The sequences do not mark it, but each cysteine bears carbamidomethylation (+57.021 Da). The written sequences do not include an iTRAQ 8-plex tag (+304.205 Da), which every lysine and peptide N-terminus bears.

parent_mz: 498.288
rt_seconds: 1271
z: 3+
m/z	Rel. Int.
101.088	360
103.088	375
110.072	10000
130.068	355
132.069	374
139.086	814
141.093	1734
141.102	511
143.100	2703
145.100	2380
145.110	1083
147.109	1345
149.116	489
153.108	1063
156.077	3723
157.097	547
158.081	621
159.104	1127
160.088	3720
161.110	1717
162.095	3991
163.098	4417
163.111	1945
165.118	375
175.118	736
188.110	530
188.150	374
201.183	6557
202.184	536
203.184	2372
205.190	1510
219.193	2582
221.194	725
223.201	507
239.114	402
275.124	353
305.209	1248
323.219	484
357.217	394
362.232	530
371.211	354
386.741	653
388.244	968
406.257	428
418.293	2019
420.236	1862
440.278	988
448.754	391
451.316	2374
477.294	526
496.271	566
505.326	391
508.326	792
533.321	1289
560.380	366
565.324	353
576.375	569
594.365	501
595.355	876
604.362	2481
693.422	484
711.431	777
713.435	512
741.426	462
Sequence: DLAHEATK (0.95)
Modifications: only the fixed ones
Theoretical neutral mass: 1491.8507 Da
Share of listed intensity explained: 24%
Bond coverage: 5 of 7
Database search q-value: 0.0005
Residues whose order the peaks leave open: E5-T7
Marked peaks: 110.072 -> H immonium, 604.362 -> b3, 451.316 -> y1, 420.236 -> b1, 533.321 -> b2, 305.209 -> whole tag, 741.426 -> b4, 505.326 -> a2, 371.211 -> b4++

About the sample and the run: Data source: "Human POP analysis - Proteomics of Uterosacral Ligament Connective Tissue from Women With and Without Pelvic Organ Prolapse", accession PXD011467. This sample is of Homo sapiens origin. Conditions of this sample: material: uterosacral ligament connective tissue. Enzymatic digestion was performed using trypsin. Spectrometer: Q Exactive.